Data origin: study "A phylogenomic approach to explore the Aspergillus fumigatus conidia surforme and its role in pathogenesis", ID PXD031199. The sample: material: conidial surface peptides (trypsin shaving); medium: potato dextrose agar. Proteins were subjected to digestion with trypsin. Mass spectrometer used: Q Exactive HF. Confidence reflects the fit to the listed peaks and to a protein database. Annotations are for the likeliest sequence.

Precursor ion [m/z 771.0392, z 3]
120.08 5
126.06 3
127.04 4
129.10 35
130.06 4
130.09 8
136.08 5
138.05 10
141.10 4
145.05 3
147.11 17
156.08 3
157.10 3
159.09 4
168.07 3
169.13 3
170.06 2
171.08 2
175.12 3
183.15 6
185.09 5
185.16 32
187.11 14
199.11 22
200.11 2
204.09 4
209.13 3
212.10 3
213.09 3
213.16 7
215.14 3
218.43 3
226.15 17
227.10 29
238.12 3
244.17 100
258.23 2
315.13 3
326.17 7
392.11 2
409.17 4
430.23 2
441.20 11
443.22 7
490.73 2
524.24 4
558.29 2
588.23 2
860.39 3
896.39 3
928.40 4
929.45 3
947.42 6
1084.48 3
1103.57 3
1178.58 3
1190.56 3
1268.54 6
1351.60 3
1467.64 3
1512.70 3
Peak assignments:
ion	m/z
y1 +K	147.11
y2 +P	244.17
y4 +AD	430.23
y5 +Q	558.29
y10	1103.57
b2 +VI	213.16
y1-18	129.10
y1-17	130.09
y2-18	226.15
a2	185.16
internal-QAD	315.13
internal-PEV	326.17
internal-PEVD	441.20
internal-KQAD	443.22
internal-PEVDM(ox)	588.23
imm W	159.09
First choice: VIPEVDM(ox)PSHSSSGWKQADPK
Posterior probability: 0.90
Competing matches: none
Theoretical neutral mass: 2310.0950 Da; Mass error: +0.3 ppm; Explained intensity: 55%; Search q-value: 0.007; Observed mass: 2310.096 Da; Order not shown by the fragments: V1-I2, P3-S11, S12-K16, A18-D19